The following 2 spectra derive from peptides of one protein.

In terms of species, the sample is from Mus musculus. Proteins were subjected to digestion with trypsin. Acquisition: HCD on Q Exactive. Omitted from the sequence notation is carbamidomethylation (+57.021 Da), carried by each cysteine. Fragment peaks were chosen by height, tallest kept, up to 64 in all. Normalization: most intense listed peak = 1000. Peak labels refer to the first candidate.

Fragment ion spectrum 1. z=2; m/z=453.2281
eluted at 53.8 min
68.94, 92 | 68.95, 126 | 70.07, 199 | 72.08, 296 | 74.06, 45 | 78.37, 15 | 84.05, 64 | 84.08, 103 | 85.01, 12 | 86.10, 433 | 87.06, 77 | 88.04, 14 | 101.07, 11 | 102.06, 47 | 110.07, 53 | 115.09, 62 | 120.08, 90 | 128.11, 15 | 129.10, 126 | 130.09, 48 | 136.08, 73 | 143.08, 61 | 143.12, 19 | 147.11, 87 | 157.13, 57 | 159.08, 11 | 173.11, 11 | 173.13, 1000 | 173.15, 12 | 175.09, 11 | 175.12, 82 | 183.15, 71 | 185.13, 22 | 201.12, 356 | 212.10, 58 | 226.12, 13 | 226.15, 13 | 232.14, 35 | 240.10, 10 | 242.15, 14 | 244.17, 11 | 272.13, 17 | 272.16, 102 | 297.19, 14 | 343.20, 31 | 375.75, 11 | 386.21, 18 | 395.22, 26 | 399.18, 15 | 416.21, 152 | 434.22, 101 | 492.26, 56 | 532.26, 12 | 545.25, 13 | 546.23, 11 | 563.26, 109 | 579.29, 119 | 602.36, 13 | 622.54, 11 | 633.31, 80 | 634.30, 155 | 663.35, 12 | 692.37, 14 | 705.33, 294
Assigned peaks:
y1+	175.12
y2+	232.14
y3+	434.22
y4+	563.26
y5+	634.30
y6+	705.33
b2+	201.12
b3+	272.16
b4+	343.20
y3-H2O+	416.21
y4-H2O+	545.25
y4-NH3+	546.23
a2+	173.13
a3+	244.17
internal AA-CO	115.09
internal AA	143.08
internal LA-CO	157.13
internal LA	185.13
internal AAE	272.13
Imm-E-H2O	84.05
Imm-L/I	86.10
Imm-E	102.06
ID: SLAAEW(ox)GR
Confidence: fairly high

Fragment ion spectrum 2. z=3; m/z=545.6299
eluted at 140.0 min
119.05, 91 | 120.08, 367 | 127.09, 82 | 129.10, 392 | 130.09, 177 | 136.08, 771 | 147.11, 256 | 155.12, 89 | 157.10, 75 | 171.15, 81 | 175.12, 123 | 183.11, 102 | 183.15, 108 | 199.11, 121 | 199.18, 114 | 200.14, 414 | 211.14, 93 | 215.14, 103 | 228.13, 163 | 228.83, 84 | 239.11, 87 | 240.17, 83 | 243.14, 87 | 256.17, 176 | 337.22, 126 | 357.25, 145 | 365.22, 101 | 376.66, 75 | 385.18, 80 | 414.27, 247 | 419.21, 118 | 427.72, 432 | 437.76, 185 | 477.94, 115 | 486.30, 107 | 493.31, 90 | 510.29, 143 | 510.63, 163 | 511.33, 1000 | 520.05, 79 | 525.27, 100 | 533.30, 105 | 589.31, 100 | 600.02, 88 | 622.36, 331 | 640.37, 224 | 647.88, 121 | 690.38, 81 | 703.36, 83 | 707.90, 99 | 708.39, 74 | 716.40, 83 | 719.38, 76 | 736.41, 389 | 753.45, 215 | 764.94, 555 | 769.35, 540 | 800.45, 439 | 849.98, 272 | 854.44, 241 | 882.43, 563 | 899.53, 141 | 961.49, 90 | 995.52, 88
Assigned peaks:
y1+	147.11
y3+	357.25
y4+	414.27
y5+	511.33
y5++	256.17
y6+	640.37
y7+	753.45
y12++	707.90
y13++	736.41
b6+	769.35
b6++	385.18
b7+	882.43
b8+	995.52
y1-H2O+	129.10
y1-NH3+	130.09
b6-NH3++	376.66
a7+	854.44
internal PI-CO	183.15
internal NI-CO	200.14
internal PI	211.14
internal IQ(deam)-CO	215.14
internal NI	228.13
internal IQ(deam)	243.14
internal PGPI	365.22
Imm-F	120.08
Imm-Y	136.08
ID: YGMRFNIIQ(deam)PGPIK
Confidence: high

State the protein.
2,4-dienoyl-CoA reductase [(3E)-enoyl-CoA-producing], mitochondrial (Decr1, Q9CQ62).

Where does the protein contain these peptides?
SLAAEWGR (223-230), YGMRFNIIQPGPIK (231-244).

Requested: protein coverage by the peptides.
Covered: 22 of 335 residues = 7%.